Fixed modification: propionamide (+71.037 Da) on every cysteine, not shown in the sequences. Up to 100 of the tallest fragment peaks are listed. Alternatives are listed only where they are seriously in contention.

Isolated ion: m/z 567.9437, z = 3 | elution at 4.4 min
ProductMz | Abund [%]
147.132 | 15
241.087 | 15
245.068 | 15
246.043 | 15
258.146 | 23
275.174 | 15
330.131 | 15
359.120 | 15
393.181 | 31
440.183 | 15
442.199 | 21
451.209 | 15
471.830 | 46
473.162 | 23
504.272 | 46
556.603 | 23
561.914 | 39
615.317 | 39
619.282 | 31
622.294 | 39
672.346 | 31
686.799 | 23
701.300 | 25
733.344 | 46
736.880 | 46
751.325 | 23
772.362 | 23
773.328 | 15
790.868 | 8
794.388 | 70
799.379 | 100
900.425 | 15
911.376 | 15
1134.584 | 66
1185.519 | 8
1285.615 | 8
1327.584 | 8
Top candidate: NDENVRQINDTGAQK
Match probability: 99%
Error: +0.9 ppm
Matched intensity: 31%
Backbone bonds with an ion: 7 of 14
Neutral mass: 1700.809 Da
Order not fixed by the main ion series: V5-I8, N9-D10, T11-A13, Q14-K15
Fragment assignments:
y2-NH3	258.15
y2	275.17
b3	359.12
b4	473.16
y5	504.27
y12 2+	672.35
y7	733.34
y13 2+	736.88
y14 2+	794.39

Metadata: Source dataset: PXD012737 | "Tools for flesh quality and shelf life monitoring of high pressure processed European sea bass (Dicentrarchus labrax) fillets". Taxonomy: Dicentrarchus labrax. The sample: run type: pooled QC. Digestion was done with trypsin. Tandem mass spectra were obtained on TripleTOF 5600.